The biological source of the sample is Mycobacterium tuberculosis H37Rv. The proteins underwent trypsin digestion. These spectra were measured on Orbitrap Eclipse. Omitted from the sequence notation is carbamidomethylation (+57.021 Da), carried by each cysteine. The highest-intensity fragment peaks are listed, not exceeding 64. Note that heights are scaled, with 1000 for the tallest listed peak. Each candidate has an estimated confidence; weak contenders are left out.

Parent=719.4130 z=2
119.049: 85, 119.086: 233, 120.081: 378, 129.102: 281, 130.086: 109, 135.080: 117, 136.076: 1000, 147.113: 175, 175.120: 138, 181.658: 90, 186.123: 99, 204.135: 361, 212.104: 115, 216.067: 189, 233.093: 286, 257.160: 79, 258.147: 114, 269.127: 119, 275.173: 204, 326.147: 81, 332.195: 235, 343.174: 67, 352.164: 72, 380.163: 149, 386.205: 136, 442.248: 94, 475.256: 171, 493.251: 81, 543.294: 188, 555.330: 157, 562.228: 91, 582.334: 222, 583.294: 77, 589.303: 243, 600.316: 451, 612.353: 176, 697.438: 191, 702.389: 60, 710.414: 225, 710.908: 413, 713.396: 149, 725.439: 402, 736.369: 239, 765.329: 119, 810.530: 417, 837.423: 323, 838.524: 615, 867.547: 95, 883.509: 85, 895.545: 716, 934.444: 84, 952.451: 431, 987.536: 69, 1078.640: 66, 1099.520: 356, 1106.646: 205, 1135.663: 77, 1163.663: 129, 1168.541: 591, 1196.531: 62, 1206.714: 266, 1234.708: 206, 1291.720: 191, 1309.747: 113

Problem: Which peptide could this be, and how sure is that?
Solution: RGEVIGLLGPNGAGK - secure

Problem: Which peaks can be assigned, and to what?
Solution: 129.102 is y1-H2O, 130.086 is y1-NH3, 147.113 is y1, 204.135 is y2, 212.104 is internal PN, 258.147 is y3-NH3, 269.127 is internal GPN, 275.173 is y3, 326.147 is b3-NH3, 332.195 is y4, 343.174 is b3, 442.248 is b4, 543.294 is y6, 555.330 is b5, 582.334 is b12^2, 583.294 is y7-NH3, 600.316 is y7, 612.353 is b6, 697.438 is a7, 710.414 is parent-H2O^2, 710.908 is parent-NH3^2, 713.396 is y8, 725.439 is b7, 810.530 is a8, 838.524 is b8, 867.547 is a9, 883.509 is y10, 895.545 is b9, 1078.640 is y12-NH3, 1106.646 is b11, 1135.663 is a12, 1163.663 is b12, 1206.714 is y13-H2O, 1234.708 is b13, 1291.720 is b14

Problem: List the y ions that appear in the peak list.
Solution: y1, y2, y3, y4, y6, y7, y8 and y10.

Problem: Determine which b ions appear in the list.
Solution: b3, b4, b5, b6, b7, b8, b9, b11, b12, b13 and b14.